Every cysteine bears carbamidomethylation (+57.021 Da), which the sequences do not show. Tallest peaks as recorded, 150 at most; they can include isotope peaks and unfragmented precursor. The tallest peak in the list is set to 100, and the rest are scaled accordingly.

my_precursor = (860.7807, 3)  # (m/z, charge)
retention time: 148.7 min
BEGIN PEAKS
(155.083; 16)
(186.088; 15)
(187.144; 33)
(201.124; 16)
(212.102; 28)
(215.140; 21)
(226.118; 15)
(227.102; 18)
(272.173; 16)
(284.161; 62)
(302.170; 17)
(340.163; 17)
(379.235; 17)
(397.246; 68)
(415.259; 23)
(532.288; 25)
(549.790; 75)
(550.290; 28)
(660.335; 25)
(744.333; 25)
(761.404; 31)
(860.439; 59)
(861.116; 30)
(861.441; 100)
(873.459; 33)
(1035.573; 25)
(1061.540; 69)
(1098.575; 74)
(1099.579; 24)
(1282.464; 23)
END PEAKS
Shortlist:
  TLSILPEQGFGQPNPQNVQIM(ox)PR, probability 0.90
Error: +1.4 ppm; Share of listed intensity explained: 59%; Backbone bonds with an ion: 7 of 22; Source protein: Peptidyl-prolyl cis-trans isomerase (PA4558, Q9HVM6); Location: 63-85; Taxon: Pseudomonas aeruginosa
Peak annotations: y2 = 272.173; y4 = 532.288; y7 = 873.459; y9 = 1098.575; y9^2+ = 549.790; b2 = 215.140; b3 = 302.170; b4 = 415.259; b3-H2O = 284.161; b4-H2O = 397.246; a2 = 187.144; int(QG) = 186.088; int(LS) = 201.124; int(PN) = 212.102; int(QP) = 226.118; int(PE) = 227.102; int(QPN) = 340.163; y9^2+ 13C = 550.290; y9 13C = 1099.579

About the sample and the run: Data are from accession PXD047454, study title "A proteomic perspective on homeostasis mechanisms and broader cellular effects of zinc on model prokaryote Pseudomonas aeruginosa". The sample originates from Pseudomonas aeruginosa PAO1. The sample: material: cells; medium: M9 minimal medium; time: 16 h (mid-log phase). For digestion, trypsin was used. Instrument of acquisition: Q Exactive.